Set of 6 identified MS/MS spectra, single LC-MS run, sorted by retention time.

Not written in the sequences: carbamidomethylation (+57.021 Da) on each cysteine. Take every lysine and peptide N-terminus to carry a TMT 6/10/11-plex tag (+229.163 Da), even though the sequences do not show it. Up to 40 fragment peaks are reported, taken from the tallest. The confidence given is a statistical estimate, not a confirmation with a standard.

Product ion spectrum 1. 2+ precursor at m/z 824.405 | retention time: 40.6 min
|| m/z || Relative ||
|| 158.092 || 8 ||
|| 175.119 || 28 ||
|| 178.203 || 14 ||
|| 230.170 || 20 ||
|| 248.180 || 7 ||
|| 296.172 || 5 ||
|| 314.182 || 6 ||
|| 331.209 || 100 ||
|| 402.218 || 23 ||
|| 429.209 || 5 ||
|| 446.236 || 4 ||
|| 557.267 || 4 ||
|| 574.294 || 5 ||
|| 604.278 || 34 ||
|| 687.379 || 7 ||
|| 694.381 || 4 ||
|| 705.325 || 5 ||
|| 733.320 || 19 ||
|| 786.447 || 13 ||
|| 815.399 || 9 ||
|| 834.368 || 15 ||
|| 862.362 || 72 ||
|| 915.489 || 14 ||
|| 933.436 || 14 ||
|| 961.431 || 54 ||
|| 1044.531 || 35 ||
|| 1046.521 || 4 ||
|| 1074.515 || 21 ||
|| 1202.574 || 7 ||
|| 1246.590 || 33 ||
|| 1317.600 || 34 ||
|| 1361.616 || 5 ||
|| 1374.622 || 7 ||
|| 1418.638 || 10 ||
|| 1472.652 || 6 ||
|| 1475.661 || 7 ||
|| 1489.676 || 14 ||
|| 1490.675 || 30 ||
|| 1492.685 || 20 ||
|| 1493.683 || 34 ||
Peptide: GDSDEEVIQDGVR - confident, 99%
PTMs: only the fixed ones
Measured neutral mass: 1646.795 Da
Annotation: 158.092 y1-NH3, 175.119 y1, 230.170 cleaved tag, 314.182 y3-NH3, 331.209 y3, 402.218 b2, 429.209 y4-NH3, 446.236 y4, 557.267 y5-NH3, 574.294 y5, 604.278 b4, 687.379 y6, 705.325 a5, 733.320 b5, 786.447 y7, 815.399 precursor-H2O(2+), 834.368 a6, 862.362 b6, 915.489 y8, 933.436 a7, 961.431 b7, 1044.531 y9, 1046.521 a8, 1074.515 b8, 1202.574 b9, 1246.590 y11, 1317.600 b10, 1361.616 y12, 1374.622 b11

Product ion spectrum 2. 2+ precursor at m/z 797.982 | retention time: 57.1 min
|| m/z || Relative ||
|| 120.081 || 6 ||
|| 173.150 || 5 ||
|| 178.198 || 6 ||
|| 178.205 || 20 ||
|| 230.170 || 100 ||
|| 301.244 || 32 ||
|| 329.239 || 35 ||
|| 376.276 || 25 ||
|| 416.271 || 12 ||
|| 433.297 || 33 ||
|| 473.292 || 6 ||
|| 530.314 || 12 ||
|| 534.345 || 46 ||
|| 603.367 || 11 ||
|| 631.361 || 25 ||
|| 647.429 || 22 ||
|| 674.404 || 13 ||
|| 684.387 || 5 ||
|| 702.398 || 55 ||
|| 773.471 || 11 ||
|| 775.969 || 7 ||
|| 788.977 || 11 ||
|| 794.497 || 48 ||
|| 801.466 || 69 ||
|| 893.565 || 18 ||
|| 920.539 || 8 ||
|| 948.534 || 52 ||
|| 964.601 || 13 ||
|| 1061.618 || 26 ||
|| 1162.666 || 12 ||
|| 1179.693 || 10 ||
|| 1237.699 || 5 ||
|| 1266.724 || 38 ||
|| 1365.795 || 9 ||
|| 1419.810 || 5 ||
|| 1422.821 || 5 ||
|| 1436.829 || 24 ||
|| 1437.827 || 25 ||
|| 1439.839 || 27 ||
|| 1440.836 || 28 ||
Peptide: VSGGTAVFITGK - confident, 99%
PTMs: only the fixed ones
Measured neutral mass: 1593.949 Da
Annotation: 120.081 Imm-F, 230.170 cleaved tag, 301.244 a1, 329.239 b1, 376.276 y1, 416.271 b2, 433.297 y2, 473.292 b3, 530.314 b4, 534.345 y3, 603.367 a5, 631.361 b5, 647.429 y4, 674.404 a6, 684.387 b6-H2O, 702.398 b6, 773.471 a7, 788.977 precursor-H2O(2+), 794.497 y5, 801.466 b7, 893.565 y6, 920.539 a8, 948.534 b8, 964.601 y7, 1061.618 b9, 1162.666 b10, 1179.693 y10, 1266.724 y11

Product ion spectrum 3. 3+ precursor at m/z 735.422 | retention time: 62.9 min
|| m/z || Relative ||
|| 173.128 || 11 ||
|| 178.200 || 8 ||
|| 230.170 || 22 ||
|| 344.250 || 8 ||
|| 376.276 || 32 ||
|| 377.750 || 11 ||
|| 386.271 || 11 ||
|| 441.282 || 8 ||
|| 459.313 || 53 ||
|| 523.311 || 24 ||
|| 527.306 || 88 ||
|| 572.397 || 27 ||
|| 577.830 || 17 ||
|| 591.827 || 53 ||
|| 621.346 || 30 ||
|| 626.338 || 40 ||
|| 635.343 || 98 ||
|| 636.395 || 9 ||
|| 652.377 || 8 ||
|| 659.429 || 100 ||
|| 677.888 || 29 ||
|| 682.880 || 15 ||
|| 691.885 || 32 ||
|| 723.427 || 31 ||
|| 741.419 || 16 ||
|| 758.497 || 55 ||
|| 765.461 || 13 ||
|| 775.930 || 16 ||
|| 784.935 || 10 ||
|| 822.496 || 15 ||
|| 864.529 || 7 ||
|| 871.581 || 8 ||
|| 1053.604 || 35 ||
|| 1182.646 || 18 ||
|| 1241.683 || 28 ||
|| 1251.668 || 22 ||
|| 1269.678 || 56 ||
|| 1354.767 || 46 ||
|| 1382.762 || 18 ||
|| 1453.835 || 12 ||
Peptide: RPWIVGDESIVSLM[Oxidation]K - confident, 99%
PTMs: oxidation on M14
Measured neutral mass: 2203.244 Da
Annotation: 230.170 cleaved tag, 376.276 y1, 386.271 b1, 441.282 b5(2+), 459.313 y2-CH4SO, 523.311 y2, 527.306 b7(2+), 572.397 y3-CH4SO, 591.827 b8(2+), 626.338 b9-H2O(2+), 635.343 b9(2+), 636.395 y3, 652.377 b3-NH3, 659.429 y4-CH4SO, 682.880 b10-H2O(2+), 691.885 b10(2+), 723.427 y4, 741.419 b11(2+), 758.497 y5-CH4SO, 765.461 b4-NH3, 775.930 b12-H2O(2+), 784.935 b12(2+), 822.496 y5, 864.529 b5-NH3, 871.581 y6-CH4SO, 1053.604 b7, 1182.646 b8, 1241.683 a9, 1251.668 b9-H2O, 1269.678 b9, 1354.767 a10, 1382.762 b10

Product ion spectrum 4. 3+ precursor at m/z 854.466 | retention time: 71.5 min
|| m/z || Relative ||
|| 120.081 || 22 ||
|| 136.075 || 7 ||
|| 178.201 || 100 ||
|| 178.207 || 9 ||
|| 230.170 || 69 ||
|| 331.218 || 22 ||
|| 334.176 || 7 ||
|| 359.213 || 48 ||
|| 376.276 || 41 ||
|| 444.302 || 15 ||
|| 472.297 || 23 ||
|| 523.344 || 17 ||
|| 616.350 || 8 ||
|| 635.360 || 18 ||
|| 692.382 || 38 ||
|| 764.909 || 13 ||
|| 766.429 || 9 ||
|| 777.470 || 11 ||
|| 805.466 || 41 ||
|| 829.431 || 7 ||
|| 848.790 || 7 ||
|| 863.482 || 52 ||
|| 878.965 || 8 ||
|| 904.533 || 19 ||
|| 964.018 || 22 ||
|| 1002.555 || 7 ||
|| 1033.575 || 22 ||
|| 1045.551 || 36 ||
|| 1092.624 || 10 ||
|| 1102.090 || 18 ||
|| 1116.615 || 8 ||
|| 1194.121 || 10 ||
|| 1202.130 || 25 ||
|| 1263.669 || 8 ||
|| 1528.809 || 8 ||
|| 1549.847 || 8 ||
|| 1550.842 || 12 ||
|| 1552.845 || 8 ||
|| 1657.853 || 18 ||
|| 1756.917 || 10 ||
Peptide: EIYGLVETFNFRPNEFK - confident, 99%
PTMs: only the fixed ones
Measured neutral mass: 2560.376 Da
Annotation: 120.081 Imm-F, 136.075 Imm-Y, 230.170 cleaved tag, 331.218 a1, 334.176 int(IYG), 359.213 b1, 376.276 y1, 444.302 a2, 472.297 b2, 523.344 y2, 635.360 b3, 692.382 b4, 764.909 y10(2+), 766.429 y4, 777.470 a5, 805.466 b5, 829.431 y11(2+), 848.790 precursor-NH3(3+), 863.482 y5, 878.965 y12(2+), 904.533 b6, 964.018 y14(2+), 1002.555 y6-NH3, 1033.575 b7, 1045.551 y15(2+), 1102.090 y16(2+), 1116.615 b8-H2O, 1528.809 y10, 1657.853 y11, 1756.917 y12

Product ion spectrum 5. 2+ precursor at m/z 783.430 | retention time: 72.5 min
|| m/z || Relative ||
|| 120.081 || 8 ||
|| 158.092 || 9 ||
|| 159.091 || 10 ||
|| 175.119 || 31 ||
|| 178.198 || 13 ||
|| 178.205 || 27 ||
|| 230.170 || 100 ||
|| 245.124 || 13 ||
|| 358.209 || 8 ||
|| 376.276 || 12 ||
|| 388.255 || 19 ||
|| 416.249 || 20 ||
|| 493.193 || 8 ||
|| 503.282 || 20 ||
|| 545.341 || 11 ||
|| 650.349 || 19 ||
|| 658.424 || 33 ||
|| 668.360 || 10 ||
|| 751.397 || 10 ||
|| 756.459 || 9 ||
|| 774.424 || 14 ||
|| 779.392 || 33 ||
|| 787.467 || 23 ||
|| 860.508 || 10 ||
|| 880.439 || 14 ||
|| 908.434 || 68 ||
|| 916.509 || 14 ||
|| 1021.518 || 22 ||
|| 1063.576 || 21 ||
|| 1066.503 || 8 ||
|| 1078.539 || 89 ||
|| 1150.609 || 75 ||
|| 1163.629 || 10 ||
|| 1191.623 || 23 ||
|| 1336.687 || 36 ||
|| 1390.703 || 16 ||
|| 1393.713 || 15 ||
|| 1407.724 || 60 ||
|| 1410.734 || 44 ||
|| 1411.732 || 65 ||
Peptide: WSFEELGLLSR - confident, 99%
PTMs: only the fixed ones
Measured neutral mass: 1564.845 Da
Annotation: 120.081 Imm-F, 158.092 y1-NH3, 159.091 Imm-W, 175.119 y1, 230.170 cleaved tag, 245.124 y2-NH3, 358.209 y3-NH3, 388.255 a1, 416.249 b1, 493.193 int(SFEE), 503.282 b2, 545.341 y5, 650.349 b3, 658.424 y6, 751.397 a4, 774.424 precursor-H2O(2+), 779.392 b4, 787.467 y7, 880.439 a5, 908.434 b5, 916.509 y8, 1021.518 b6, 1063.576 y9, 1078.539 b7, 1150.609 y10, 1163.629 a8, 1191.623 b8

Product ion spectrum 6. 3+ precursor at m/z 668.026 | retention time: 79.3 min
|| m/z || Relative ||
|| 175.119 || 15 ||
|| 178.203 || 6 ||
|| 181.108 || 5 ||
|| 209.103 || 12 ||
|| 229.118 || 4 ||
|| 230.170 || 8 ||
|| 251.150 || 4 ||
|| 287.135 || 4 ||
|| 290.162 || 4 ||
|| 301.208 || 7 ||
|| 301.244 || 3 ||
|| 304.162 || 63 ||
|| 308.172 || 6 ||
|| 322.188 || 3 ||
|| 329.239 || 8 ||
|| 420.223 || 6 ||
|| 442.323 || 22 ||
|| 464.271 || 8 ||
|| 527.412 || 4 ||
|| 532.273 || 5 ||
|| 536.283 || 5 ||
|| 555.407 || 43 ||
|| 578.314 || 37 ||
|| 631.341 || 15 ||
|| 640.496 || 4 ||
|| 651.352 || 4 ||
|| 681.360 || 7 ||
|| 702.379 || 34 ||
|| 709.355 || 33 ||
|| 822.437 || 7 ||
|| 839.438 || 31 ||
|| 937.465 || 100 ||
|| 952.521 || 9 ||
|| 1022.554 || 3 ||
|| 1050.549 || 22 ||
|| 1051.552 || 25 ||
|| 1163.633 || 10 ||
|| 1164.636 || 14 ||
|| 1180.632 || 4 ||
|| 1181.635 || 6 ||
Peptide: AYNMLDIIHAVIDER - confident, 99%
PTMs: only the fixed ones
Measured neutral mass: 2001.056 Da
Annotation: 175.119 y1, 181.108 int(HA-CO), 209.103 int(HA), 229.118 int(LD), 230.170 cleaved tag, 251.150 int(IH), 287.135 y2-NH3, 301.208 b1, 304.162 y2, 308.172 int(HAV), 322.188 int(IHA), 420.223 y7(2+), 464.271 b2, 532.273 y4, 578.314 b3, 631.341 y5, 681.360 a4, 702.379 y6, 709.355 b4, 822.437 b5, 839.438 y7, 937.465 b6, 952.521 y8, 1022.554 a7, 1050.549 b7, 1051.552 b7 13C, 1163.633 b8, 1164.636 b8 13C, 1180.632 y10, 1181.635 y10 13C

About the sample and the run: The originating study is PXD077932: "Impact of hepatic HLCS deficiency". The sample comes from Mus musculus. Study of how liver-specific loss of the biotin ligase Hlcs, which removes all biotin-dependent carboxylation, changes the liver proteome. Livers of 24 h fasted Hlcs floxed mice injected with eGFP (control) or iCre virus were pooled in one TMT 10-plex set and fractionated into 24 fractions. Sample details: run type: fraction series; material: liver; genotype: Hlcs floxed; time: 24 h fasted; tmt mix: eGFP-injected control and iCre-injected Hlcs liver knockout; fraction: 11. The protein sample was treated with trypsin for digestion. Mass spectrometer: Orbitrap Fusion Lumos. Fragmentation method: HCD.